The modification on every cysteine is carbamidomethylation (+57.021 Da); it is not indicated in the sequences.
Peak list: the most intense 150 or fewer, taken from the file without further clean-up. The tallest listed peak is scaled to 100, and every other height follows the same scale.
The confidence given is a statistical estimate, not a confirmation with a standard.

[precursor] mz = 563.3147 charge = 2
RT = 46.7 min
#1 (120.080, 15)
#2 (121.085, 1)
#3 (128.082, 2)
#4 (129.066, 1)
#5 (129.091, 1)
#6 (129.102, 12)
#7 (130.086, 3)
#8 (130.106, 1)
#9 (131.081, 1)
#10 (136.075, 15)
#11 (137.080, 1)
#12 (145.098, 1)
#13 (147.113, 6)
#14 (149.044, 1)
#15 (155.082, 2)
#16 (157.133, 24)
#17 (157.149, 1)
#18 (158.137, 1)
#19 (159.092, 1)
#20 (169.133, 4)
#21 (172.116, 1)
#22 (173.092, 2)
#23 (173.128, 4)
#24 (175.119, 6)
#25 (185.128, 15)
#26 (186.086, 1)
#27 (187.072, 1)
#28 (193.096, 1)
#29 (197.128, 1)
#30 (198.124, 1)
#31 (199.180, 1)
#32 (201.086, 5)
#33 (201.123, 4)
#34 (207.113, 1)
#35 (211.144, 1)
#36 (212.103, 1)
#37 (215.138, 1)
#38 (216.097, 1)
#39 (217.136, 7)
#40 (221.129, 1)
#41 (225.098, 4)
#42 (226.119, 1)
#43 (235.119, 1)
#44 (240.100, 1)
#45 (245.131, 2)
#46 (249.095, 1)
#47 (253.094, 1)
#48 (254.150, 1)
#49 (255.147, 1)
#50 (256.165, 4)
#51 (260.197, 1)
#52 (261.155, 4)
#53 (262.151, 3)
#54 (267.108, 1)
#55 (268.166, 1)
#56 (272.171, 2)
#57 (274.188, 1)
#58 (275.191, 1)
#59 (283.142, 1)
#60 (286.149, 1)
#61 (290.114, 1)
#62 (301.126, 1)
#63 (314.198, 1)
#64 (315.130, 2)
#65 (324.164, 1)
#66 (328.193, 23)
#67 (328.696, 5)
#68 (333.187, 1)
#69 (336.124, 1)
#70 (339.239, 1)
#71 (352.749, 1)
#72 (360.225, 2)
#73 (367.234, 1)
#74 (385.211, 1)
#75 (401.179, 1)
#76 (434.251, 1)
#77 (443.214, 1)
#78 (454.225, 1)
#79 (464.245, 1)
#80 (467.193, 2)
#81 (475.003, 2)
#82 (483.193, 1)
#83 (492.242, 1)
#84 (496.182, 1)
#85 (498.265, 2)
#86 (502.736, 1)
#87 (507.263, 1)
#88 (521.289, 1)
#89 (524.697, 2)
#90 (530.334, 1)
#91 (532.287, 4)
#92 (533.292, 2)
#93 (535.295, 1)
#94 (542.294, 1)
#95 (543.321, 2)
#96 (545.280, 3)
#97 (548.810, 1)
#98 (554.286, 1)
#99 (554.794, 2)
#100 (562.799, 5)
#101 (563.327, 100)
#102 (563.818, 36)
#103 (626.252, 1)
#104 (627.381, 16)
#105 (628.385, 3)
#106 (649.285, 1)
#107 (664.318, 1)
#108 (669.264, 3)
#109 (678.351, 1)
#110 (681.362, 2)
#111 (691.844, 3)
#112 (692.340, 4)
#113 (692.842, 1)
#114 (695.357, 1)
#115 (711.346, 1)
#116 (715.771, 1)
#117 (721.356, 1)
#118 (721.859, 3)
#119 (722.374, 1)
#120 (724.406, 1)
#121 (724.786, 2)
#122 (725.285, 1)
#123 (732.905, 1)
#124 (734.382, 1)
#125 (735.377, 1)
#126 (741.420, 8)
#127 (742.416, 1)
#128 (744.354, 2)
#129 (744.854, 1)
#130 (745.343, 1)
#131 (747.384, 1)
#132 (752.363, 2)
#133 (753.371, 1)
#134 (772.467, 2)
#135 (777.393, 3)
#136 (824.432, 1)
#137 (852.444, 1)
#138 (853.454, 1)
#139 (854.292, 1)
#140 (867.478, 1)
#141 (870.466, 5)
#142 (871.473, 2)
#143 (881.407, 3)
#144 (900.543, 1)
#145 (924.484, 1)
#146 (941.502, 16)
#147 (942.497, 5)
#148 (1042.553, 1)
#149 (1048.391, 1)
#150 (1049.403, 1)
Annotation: 147.113 = y1 +K, 261.155 = y2 +N, 360.225 = y3 +V, 627.381 = y6 +PGL, 314.198 = y6++, 741.420 = y7 +N, 870.466 = y8 +E, 941.502 = y9 +A, 185.128 = b2 +AL, 256.165 = b3 +A, 385.211 = b4 +E, 129.102 = y1-H2O, 130.086 = y1-NH3, 924.484 = y9-NH3, 157.133 = a2, 268.166 = internal PGL, 315.130 = internal AEN, 367.234 = internal PGLV, 130.106 = y1-H2O isotope, 158.137 = a2 isotope, 628.385 = y6 isotope, 871.473 = y8 isotope
Sequences that fit:
1. ALAENPGLVNK	almost certain, 99%
Calculated mass: 1124.6190 Da
Cleavages seen: 7 of 10
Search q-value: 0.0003
Observed mass: 1124.615 Da
Order taken from the database: A1-L2, P6-L8

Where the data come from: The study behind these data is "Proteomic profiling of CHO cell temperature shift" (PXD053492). The sample is from Cricetulus griseus. Experimental condition: strain: CHO-K1 (monoclonal antibody producing); material: cells; medium: SFM-II; treatment: temperature shift to 31 °C. The peptides come from proteins digested with trypsin. Fragmentation: HCD; instrument: Orbitrap Eclipse.